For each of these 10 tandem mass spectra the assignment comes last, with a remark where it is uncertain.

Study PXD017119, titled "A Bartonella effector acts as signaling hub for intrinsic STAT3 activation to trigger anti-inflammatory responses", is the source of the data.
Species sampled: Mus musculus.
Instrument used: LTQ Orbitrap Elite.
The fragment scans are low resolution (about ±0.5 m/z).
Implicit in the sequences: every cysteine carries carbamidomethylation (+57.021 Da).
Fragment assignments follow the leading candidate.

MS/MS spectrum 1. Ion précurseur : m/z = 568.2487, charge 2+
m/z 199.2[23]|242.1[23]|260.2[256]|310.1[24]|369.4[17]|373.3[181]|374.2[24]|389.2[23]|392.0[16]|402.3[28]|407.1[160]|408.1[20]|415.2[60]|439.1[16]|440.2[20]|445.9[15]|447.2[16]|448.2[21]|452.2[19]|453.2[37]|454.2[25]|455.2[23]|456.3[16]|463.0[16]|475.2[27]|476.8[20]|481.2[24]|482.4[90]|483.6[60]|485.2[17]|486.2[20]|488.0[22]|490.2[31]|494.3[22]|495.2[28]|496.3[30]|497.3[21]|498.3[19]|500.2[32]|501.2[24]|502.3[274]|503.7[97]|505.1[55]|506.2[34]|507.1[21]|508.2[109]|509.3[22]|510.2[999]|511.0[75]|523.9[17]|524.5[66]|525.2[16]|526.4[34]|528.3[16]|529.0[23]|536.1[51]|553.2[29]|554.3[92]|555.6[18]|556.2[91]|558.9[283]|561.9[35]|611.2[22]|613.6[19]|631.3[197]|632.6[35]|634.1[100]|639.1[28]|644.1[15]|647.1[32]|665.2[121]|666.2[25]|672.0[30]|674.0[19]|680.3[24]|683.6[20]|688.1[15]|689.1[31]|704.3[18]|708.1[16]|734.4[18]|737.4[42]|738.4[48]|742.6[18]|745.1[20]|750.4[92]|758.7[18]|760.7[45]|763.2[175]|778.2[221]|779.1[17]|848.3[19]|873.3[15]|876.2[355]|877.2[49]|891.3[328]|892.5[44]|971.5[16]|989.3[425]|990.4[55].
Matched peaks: 242.1 y2-H2O; 260.2 y2; 373.3 y3; 374.2 y3 13C; 510.2 y4; 558.9 prec-H2O++; 665.2 b5-H3PO4; 666.2 b5-H3PO4 13C; 763.2 b5; 778.2 b6-H3PO4; 779.1 b6-H3PO4 13C; 876.2 b6; 877.2 b6 13C; 891.3 b7-H3PO4; 989.3 b7; 990.4 b7 13C
ID: Y[+79.9663]SS[+79.9663]KHLIK [about even, 45%]; else Y[+79.9663]S[+79.9663]SKHLIK [about even, 45%]
The doubt is over which residue is modified.

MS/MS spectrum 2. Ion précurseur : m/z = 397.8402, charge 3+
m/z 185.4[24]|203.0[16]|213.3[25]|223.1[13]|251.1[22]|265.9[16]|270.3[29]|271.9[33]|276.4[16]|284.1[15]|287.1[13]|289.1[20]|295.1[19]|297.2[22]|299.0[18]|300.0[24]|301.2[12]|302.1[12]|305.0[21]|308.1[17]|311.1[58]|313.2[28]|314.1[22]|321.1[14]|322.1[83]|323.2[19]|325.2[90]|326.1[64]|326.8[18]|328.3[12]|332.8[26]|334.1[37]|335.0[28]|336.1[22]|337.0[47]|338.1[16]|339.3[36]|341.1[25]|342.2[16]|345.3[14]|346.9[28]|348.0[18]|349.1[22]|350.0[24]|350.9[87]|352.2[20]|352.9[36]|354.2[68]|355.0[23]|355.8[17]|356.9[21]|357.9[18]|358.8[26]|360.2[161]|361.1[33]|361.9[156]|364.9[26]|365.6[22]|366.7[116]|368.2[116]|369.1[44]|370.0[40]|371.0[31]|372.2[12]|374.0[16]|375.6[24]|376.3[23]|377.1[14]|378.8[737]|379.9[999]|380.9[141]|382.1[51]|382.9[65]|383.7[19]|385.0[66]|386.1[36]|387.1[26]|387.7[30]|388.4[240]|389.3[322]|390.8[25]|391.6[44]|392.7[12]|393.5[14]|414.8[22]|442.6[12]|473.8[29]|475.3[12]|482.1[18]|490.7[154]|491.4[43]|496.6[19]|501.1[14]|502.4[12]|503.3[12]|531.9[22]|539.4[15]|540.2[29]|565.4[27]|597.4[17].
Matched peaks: 360.2 y9+++; 378.8 y6++; 389.3 b7++; 490.7 y9-H3PO4++
ID: IPPKS[+79.9663]SSTS[+79.9663]K [about even, 40%]; else IPPKSS[+79.9663]STS[+79.9663]K [less likely, 30%]; else IPPKSSS[+79.9663]TS[+79.9663]K [less likely, 5%]; else IPPKS[+79.9663]SS[+79.9663]TSK [less likely, 5%]; else another sequence or form [less likely, 20%]
The doubt is over which residue is modified.

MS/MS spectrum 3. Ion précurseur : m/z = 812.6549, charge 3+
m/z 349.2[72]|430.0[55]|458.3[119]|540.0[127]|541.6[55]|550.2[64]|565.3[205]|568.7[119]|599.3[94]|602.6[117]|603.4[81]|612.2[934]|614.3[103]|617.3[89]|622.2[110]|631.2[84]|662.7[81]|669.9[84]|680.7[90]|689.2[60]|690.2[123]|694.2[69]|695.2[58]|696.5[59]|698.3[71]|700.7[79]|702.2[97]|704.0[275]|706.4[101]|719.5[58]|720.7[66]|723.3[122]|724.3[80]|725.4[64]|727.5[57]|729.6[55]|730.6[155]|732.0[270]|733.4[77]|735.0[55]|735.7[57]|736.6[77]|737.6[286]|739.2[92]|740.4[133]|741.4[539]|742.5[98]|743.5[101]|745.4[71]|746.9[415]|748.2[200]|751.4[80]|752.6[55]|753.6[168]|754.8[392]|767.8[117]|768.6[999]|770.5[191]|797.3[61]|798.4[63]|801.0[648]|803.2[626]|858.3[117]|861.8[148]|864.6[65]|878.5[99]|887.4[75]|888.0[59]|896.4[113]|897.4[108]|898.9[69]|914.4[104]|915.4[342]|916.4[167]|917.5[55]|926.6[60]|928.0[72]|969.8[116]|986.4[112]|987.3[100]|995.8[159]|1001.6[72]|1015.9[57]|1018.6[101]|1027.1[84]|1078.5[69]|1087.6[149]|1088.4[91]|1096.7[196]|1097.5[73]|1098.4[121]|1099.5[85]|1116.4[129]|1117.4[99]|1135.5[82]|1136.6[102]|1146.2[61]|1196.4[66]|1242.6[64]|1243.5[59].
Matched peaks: 349.2 y3; 540.0 y10++; 565.3 y5; 599.3 b5-H2O; 602.6 b11-H3PO4++; 612.2 y12++; 617.3 b5; 702.2 y6; 730.6 b6; 770.5 y15++; 858.3 y8; 887.4 b17-H3PO4++; 914.4 b8-H3PO4; 915.4 y9; 916.4 y9 13C; 1001.6 b9-H3PO4; 1018.6 y19++; 1027.1 y20-H3PO4++; 1078.5 y10; 1096.7 b21-H3PO4++; 1116.4 b10-H3PO4; 1117.4 b10-H3PO4 13C; 1135.5 y11; 1136.6 b21-H2O++; 1196.4 b10-H2O
ID: ERDSELS[+79.9663]DSDSGYGVGHSESDK [about even, 45%]; else ERDSELSDS[+79.9663]DSGYGVGHSESDK [about even, 40%]; else ERDSELSDSDS[+79.9663]GYGVGHSESDK [less likely, 10%]
The doubt is over which residue is modified.

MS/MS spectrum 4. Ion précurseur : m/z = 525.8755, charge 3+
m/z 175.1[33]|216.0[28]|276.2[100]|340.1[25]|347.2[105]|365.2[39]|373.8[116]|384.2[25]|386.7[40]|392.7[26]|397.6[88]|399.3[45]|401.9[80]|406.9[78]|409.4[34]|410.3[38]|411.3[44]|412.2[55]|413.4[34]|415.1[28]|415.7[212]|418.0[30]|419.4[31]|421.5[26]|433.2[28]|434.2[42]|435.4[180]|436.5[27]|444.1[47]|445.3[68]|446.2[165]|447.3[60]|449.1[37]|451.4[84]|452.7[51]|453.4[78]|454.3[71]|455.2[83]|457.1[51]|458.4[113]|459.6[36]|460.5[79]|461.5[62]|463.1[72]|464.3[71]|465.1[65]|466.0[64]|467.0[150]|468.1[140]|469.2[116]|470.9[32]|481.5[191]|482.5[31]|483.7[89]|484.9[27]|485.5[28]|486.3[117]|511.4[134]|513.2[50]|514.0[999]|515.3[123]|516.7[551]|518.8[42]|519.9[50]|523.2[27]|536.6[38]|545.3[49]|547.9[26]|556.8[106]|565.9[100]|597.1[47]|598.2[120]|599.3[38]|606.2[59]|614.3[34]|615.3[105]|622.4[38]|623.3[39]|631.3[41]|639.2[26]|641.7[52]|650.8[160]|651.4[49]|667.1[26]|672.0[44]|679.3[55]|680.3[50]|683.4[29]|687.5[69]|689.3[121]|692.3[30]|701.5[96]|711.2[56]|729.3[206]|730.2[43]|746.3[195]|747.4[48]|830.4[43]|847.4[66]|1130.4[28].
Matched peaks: 175.1 y1; 276.2 y2; 347.2 y3; 373.8 y6++; 435.4 b8-H2O++; 446.2 y4; 447.3 y4 13C; 556.8 b9-H2O++; 565.9 b9++; 598.2 b5; 599.3 b5 13C; 615.3 b10++; 650.8 b11++; 689.3 y5; 701.5 b12++; 729.3 b6; 730.2 b6 13C; 746.3 y6; 747.4 y6 13C; 830.4 b7; 847.4 y7; 1130.4 b9
ID: HTDDEMTGY[+79.9663]VATR [almost certain, 99%]

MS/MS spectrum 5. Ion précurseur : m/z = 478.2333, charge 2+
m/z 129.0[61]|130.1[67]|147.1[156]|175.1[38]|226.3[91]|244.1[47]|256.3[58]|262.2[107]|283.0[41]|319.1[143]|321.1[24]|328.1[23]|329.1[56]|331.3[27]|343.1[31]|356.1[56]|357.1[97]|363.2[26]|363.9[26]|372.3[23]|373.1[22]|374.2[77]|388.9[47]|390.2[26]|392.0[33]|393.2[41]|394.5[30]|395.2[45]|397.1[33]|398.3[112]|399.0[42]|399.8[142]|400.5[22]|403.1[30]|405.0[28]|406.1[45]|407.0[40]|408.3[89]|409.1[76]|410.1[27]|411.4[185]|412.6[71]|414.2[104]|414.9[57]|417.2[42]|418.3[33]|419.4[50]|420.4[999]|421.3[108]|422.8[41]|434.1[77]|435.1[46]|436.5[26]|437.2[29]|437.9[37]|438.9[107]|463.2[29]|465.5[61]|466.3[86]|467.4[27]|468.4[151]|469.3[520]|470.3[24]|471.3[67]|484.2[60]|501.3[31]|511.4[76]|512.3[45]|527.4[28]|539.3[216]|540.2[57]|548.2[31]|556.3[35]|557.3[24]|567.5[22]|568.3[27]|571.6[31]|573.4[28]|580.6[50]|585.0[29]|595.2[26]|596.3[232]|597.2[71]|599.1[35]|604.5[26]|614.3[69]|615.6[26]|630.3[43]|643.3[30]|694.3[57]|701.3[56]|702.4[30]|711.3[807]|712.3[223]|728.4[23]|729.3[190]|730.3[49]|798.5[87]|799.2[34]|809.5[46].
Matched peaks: 147.1 y1; 262.2 y2; 283.0 b3-H3PO4; 363.2 b3-H2O; 390.2 y3; 411.4 b4-H3PO4; 412.6 b4-H3PO4 13C; 414.2 y7++; 468.4 b5-H3PO4; 469.3 prec-H2O++; 548.2 b5-H2O; 596.3 b6-H3PO4; 597.2 b6-H3PO4 13C; 694.3 b6; 711.3 b7-H3PO4; 712.3 b7-H3PO4 13C; 729.3 y7-H3PO4; 730.3 y7-H3PO4 13C
ID: KAT[+79.9663]KGQDK [highly likely, 90%]

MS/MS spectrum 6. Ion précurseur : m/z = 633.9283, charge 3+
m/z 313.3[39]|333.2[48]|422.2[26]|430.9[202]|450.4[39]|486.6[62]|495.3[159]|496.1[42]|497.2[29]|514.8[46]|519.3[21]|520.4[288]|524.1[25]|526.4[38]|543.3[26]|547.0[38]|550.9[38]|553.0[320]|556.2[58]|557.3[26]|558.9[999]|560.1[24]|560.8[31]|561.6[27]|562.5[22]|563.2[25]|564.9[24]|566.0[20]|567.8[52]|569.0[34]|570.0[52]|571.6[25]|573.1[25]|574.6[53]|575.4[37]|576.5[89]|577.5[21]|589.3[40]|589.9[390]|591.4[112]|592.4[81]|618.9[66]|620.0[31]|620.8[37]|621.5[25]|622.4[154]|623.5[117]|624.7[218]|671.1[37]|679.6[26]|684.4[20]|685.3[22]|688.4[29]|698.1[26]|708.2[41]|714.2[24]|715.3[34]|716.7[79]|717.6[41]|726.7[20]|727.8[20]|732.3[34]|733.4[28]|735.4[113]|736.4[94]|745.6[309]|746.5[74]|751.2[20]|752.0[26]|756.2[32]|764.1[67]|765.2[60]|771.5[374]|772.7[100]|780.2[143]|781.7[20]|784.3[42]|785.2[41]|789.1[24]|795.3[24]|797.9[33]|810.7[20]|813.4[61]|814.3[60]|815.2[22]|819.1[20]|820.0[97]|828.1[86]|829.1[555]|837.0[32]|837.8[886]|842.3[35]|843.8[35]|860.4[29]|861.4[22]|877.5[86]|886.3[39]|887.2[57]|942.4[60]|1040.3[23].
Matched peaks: 333.2 y3; 430.9 y8++; 495.3 y9++; 520.4 b10++ or y15-H3PO4+++; 553.0 y15+++ or b17-H3PO4+++; 556.2 b7-H3PO4; 557.3 b7-H3PO4 13C; 558.9 y16-H3PO4+++; 591.4 y16+++; 732.3 y6; 735.4 b15-H3PO4++; 745.6 y14++; 780.2 y15-H3PO4++; 820.0 y15-H2O++; 829.1 y15++; 837.8 y16-H3PO4++; 860.4 y8; 877.5 b17++ or y16-H2O++; 942.4 b10-H3PO4; 1040.3 b10
ID: GADS[+79.9663]GGEKEEGANREGEK [almost certain, 99%]

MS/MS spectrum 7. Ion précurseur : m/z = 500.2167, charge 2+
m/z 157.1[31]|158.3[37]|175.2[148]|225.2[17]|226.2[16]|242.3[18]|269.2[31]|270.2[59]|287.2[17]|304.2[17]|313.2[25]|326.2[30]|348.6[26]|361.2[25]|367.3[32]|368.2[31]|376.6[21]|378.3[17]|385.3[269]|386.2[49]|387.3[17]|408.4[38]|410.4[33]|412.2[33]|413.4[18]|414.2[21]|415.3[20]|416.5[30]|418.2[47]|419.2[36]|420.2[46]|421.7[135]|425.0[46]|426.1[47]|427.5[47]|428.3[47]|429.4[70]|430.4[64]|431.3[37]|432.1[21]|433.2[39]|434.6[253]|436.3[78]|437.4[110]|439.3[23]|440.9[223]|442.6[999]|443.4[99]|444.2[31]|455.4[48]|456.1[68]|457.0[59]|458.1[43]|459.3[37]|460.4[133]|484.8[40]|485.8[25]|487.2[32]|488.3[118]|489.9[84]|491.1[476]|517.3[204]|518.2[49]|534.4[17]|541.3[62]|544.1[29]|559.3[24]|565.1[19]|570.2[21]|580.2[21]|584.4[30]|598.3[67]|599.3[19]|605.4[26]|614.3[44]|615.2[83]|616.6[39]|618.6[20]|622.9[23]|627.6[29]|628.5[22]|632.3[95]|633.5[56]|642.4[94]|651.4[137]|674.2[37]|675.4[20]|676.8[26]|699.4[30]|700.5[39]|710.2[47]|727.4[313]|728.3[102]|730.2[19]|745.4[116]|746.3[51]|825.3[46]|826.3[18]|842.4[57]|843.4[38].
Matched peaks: 175.2 y1; 270.2 b2; 304.2 y2; 361.2 y3; 367.3 b3-H2O; 385.3 b3; 386.2 b3 13C; 491.1 prec-H2O++; 517.3 y5-H3PO4; 518.2 y5-H3PO4 13C; 541.3 b5-H3PO4; 615.2 y5; 632.3 y6-H3PO4; 727.4 b7-H3PO4; 728.3 b7-H3PO4 13C; 745.4 y7-H3PO4; 746.3 y7-H3PO4 13C
ID: RLDSS[+79.9663]GER [about even, 60%]; else RLDS[+79.9663]SGER [about even, 40%]
The doubt is over which residue is modified.

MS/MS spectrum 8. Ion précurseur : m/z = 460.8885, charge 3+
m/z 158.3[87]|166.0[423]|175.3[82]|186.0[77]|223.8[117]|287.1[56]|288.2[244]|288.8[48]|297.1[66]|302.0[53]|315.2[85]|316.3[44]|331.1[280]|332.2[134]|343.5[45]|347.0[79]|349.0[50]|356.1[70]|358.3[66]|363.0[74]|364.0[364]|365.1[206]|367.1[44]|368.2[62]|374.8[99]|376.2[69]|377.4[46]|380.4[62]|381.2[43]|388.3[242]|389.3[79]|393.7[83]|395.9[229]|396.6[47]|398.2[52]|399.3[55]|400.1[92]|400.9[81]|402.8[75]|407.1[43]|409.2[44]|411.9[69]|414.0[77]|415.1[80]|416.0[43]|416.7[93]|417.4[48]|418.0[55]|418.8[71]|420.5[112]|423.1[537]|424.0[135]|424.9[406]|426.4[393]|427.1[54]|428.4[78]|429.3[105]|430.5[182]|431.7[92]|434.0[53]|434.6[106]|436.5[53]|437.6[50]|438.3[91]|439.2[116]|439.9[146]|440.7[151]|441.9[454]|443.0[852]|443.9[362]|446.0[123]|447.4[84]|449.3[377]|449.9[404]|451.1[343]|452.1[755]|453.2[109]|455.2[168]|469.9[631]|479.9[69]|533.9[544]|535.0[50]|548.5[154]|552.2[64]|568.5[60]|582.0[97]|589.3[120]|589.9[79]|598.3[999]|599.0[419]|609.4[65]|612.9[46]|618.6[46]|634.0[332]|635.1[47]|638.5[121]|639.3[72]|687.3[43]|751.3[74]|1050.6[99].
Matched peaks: 166.0 y2++; 175.3 y1; 186.0 b2; 223.8 y3++; 287.1 a3; 288.2 y4++; 297.1 b3-H2O; 315.2 b3; 331.1 y2; 388.3 y6++; 423.1 y10+++; 429.3 y3-NH3; 446.0 y3; 455.2 prec-H2O+++; 469.9 y7++; 533.9 y8++; 589.3 y9-H2O++ or b5-NH3; 598.3 y9++; 634.0 y10++; 1050.6 b9
ID: NAEKYAEEDRR [highly likely, 90%]

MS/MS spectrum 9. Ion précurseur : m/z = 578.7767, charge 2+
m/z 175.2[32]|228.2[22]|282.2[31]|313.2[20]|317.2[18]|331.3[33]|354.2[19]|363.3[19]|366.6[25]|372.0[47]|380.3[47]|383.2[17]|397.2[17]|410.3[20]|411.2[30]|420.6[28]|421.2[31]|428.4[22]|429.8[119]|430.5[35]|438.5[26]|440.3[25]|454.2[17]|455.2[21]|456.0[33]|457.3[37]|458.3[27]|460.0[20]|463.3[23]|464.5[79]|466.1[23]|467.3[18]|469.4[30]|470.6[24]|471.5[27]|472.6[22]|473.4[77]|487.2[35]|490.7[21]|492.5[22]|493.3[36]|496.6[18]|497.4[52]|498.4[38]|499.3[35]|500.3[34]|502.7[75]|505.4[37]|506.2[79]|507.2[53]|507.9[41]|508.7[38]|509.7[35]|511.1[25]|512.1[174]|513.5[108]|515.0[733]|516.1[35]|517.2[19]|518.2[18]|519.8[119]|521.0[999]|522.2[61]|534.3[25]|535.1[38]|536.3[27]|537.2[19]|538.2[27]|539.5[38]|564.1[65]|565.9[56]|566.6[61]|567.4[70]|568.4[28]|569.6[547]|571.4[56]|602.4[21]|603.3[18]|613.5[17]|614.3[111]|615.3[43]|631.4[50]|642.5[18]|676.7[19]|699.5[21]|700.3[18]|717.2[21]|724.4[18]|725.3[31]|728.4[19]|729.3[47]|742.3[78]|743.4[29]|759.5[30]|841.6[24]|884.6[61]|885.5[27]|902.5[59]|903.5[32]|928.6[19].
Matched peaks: 175.2 y1; 282.2 b3-H2O; 331.3 y2; 411.2 b4-NH3; 428.4 b4; 457.3 y4-H3PO4; 497.4 b5-H2O; 513.5 y9-H2O++; 515.0 b5; 516.1 b5 13C; 569.6 prec-H2O++; 602.4 b6; 728.4 b8-H3PO4; 729.3 y6; 759.5 y7-H3PO4; 884.6 b9-H3PO4; 885.5 b9-H3PO4 13C
ID: LSVQSSGS[+79.9663]RR [more likely than not, 75%]; else LSVQSS[+79.9663]GSRR [less likely, 15%]
The doubt is over which residue is modified.

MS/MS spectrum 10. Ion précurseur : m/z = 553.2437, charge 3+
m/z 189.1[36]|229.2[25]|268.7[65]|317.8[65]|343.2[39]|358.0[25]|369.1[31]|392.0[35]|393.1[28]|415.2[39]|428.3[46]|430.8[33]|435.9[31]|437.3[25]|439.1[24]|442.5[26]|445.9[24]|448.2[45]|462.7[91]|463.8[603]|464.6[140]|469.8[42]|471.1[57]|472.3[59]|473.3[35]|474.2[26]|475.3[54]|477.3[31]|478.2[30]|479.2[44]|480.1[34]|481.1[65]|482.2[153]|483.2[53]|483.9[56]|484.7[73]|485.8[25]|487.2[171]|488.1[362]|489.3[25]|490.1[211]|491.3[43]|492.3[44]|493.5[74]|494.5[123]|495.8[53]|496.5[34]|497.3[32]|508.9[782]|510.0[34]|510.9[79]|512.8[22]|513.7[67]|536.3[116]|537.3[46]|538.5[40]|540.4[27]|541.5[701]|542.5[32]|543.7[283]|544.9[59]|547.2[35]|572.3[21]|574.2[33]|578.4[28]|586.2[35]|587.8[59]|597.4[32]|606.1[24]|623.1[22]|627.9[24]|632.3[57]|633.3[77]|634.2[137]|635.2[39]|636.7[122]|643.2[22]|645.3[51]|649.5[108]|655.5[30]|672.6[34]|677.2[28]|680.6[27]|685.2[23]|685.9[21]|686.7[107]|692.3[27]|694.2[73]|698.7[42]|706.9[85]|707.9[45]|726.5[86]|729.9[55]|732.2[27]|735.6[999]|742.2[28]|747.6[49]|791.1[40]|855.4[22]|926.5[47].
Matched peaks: 189.1 b2; 448.2 b5; 508.9 b11-H2O++; 541.5 y10++; 649.5 y12++; 686.7 y14-H3PO4++; 706.9 y13++; 726.5 y14-H2O++; 735.6 y14++; 855.4 y8
ID: STGDSQNLGSSS[+79.9663]PGRK [more likely than not, 80%]; else STGDSQNLGSS[+79.9663]SPGRK [less likely, 15%]
The doubt is over which residue is modified.